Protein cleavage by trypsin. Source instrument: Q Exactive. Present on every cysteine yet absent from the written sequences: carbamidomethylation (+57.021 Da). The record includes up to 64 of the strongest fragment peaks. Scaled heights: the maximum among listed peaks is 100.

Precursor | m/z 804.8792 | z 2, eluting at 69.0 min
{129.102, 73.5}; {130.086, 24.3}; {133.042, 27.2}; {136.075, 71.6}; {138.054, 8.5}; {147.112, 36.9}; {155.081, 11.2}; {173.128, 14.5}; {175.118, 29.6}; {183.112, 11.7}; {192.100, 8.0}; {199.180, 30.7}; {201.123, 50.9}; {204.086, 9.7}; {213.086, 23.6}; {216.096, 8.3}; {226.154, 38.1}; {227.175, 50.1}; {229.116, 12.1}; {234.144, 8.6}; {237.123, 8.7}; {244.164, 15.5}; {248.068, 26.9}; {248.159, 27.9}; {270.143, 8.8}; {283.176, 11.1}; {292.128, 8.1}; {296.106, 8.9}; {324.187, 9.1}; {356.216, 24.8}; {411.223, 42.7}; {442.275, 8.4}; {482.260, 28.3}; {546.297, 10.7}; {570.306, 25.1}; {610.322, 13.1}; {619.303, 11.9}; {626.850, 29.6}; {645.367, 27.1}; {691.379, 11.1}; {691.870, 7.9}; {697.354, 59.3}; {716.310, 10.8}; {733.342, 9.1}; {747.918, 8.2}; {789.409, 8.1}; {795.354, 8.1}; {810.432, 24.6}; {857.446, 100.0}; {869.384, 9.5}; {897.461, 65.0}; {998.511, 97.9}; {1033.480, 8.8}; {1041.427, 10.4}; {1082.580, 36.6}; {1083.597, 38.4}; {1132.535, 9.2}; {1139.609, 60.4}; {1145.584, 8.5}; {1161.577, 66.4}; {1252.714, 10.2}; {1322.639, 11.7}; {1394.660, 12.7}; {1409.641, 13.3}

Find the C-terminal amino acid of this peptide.
Lysine, K.

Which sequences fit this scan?
LSSCYTSLSQAYTK
Reliability: almost certain, 99%
Could also be: none

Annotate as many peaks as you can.
y1-H2O: 129.102
y1-NH3: 130.086
immonium C(cam): 133.042
immonium Y: 136.075
y1: 147.112
a2: 173.128
b2-H2O: 183.112
b2: 201.123
int. SQ: 216.096
int. SC: 248.068
y2: 248.159
b3-H2O: 270.143
y3: 411.223
y4: 482.260
y5: 610.322
y6: 697.354
y7: 810.432
y8: 897.461
y9: 998.511
y10: 1161.577